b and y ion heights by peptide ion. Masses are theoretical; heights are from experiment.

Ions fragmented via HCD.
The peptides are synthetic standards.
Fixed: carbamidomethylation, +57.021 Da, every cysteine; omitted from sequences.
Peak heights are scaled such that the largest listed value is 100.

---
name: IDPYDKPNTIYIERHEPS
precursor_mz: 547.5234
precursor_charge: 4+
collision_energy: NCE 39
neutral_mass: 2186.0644
peak_list:
- [203.103, 100, "y2"]
- [1030.495, 46, "y8"]
- [229.118, 34, "b2"]
- [867.432, 24, "y7"]
- [313.156, 19, "y5^2+"]
- [754.348, 16, "y6"]
- [728.365, 15, "y12^2+"]
- [625.305, 11, "y5"]
- [1143.579, 8, "y9"]
- [1455.723, 7, "y12"]
- [106.050, 6, "y1"]
- [515.751, 6, "y8^2+"]
- [792.412, 6, "y13^2+"]
- [829.409, 6, "b7"]
- [1244.627, 5, "y10"]
- [434.220, 3, "y7^2+"]
- [469.204, 3, "y4"]
- [572.293, 3, "y9^2+"]
- [621.307, 3, "y15^3+"]
- [1358.670, 3, "y11"]
- [377.678, 2, "y6^2+"]
- [528.611, 2, "y13^3+"]
- [566.953, 2, "y14^3+"]
- [653.658, 2, "y16^3+"]
- [679.839, 2, "y11^2+"]
- [849.926, 2, "y14^2+"]
- [1157.584, 2, "b10"]
- [622.817, 1, "y10^2+"]

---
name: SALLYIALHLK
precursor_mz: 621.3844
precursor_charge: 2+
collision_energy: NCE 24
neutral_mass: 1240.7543
peak_list:
- [857.524, 100, "y7"]
- [272.160, 71, "b3"]
- [694.461, 46, "y6"]
- [970.608, 46, "y8"]
- [542.350, 38, "y9^2+"]
- [385.245, 29, "b4"]
- [581.377, 29, "y5"]
- [485.808, 17, "y8^2+"]
- [510.340, 17, "y4"]
- [548.308, 17, "b5"]
- [159.076, 12, "b2"]
- [397.256, 12, "y3"]
- [260.197, 8, "y2"]
- [661.392, 8, "b6"]
- [1083.693, 8, "y9"]
- [732.429, 4, "b7"]
- [982.572, 4, "b9"]
- [1095.656, 4, "b10"]

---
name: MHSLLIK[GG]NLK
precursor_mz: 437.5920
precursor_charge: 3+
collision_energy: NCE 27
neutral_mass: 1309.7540
peak_list:
- [616.378, 100, "y4"]
- [582.307, 99, "b5"]
- [469.223, 48, "b4"]
- [269.107, 47, "b2"]
- [374.240, 38, "y3"]
- [729.462, 31, "y5"]
- [147.113, 22, "y1"]
- [695.391, 20, "b6"]
- [356.139, 18, "b3"]
- [590.364, 15, "y9^2+"]
- [365.235, 11, "y5^2+"]
- [260.197, 10, "y2"]
- [842.546, 7, "y6"]
- [308.692, 4, "y4^2+"]
- [421.777, 4, "y6^2+"]
- [291.657, 2, "b5^2+"]
- [937.529, 2, "b7"]
- [1042.662, 1, "y8"]

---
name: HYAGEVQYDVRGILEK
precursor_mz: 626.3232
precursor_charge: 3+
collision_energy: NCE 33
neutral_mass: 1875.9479
peak_list:
- [147.113, 100, "y1"]
- [301.130, 99, "b2"]
- [788.920, 57, "y14^2+"]
- [558.231, 48, "b5"]
- [407.761, 47, "y7^2+"]
- [1092.605, 40, "y9"]
- [744.865, 36, "b13^2+"]
- [801.407, 33, "b14^2+"]
- [753.402, 29, "y13^2+"]
- [870.452, 26, "y15^2+"]
- [657.299, 23, "b6"]
- [929.541, 22, "y8"]
- [1220.663, 19, "y10"]
- [276.155, 12, "y2"]
- [814.515, 12, "y7"]
- [1063.448, 12, "b9"]
- [865.928, 10, "b15^2+"]
- [389.239, 9, "y3"]
- [610.835, 9, "y10^2+"]
- [688.323, 9, "b12^2+"]
- [1319.732, 8, "y11"]
- [372.167, 7, "b3"]

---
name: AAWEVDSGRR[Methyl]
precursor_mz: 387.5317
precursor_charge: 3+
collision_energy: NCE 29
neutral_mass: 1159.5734
peak_list:
- [509.757, 100, "y8^2+"]
- [416.717, 82, "y7^2+"]
- [245.148, 54, "y4^2+"]
- [545.275, 34, "y9^2+"]
- [352.196, 33, "y6^2+"]
- [189.135, 28, "y1"]
- [143.081, 14, "b2"]
- [302.662, 7, "y5^2+"]
- [489.289, 5, "y4"]
- [604.316, 4, "y5"]
- [703.385, 3, "y6"]
- [832.427, 2, "y7"]

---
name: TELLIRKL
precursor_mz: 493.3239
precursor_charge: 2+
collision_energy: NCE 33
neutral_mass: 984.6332
peak_list:
- [755.550, 100, "y6"]
- [231.098, 99, "b2"]
- [642.466, 80, "y5"]
- [529.382, 56, "y4"]
- [344.182, 24, "b3"]
- [378.279, 21, "y6^2+"]
- [416.298, 17, "y3"]
- [884.593, 8, "y7"]
- [442.800, 7, "y7^2+"]
- [321.737, 6, "y5^2+"]
- [260.197, 4, "y2"]
- [132.102, 3, "y1"]
- [457.266, 3, "b4"]
- [726.451, 2, "b6"]
- [854.546, 1, "b7"]

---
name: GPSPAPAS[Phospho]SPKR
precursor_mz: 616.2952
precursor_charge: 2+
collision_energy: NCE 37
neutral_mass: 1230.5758
peak_list:
- [411.697, 100, "y7^2+"]
- [155.081, 76, "b2"]
- [242.114, 67, "b3"]
- [822.387, 64, "y7"]
- [175.119, 37, "y1"]
- [487.299, 35, "y4"]
- [410.203, 33, "b5"]
- [495.742, 27, "y9^2+"]
- [400.267, 21, "y3"]
- [990.477, 20, "y9"]
- [339.166, 14, "b4"]
- [1077.509, 12, "y10"]

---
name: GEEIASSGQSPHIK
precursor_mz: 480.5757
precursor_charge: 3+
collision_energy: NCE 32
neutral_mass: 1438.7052
peak_list:
- [187.071, 100, "b2"]
- [940.485, 51, "y9"]
- [766.421, 49, "y7"]
- [494.309, 41, "y4"]
- [853.453, 39, "y8"]
- [316.114, 37, "b3"]
- [1011.522, 37, "y10"]
- [581.341, 35, "y5"]
- [147.113, 33, "y1"]
- [427.230, 26, "y8^2+"]
- [506.265, 26, "y10^2+"]
- [470.746, 25, "y9^2+"]
- [260.197, 18, "y2"]
- [397.256, 17, "y3"]
- [709.399, 11, "y6"]
- [383.714, 8, "y7^2+"]
- [562.807, 5, "y11^2+"]
- [355.203, 4, "y6^2+"]

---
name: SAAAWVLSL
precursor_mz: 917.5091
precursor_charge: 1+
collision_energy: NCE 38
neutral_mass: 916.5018
peak_list:
- [230.114, 100, "b3"]
- [301.151, 77, "b4"]
- [487.230, 31, "b5"]
- [159.076, 25, "b2"]
- [586.298, 17, "b6"]
- [219.134, 10, "y2"]
- [132.102, 2, "y1"]
- [332.218, 2, "y3"]
- [699.382, 2, "b7"]

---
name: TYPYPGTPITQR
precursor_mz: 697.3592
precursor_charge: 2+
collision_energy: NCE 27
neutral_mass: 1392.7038
peak_list:
- [869.484, 100, "y8"]
- [435.246, 73, "y8^2+"]
- [565.304, 48, "y10^2+"]
- [1129.600, 27, "y10"]
- [265.118, 13, "b2"]
- [614.362, 12, "y5"]
- [362.171, 8, "b3"]
- [516.777, 7, "y9^2+"]
- [772.431, 6, "y7"]
- [1032.547, 6, "y9"]
- [646.835, 4, "y11^2+"]
- [525.234, 3, "b4"]
- [715.410, 2, "y6"]
- [679.309, 1, "b6"]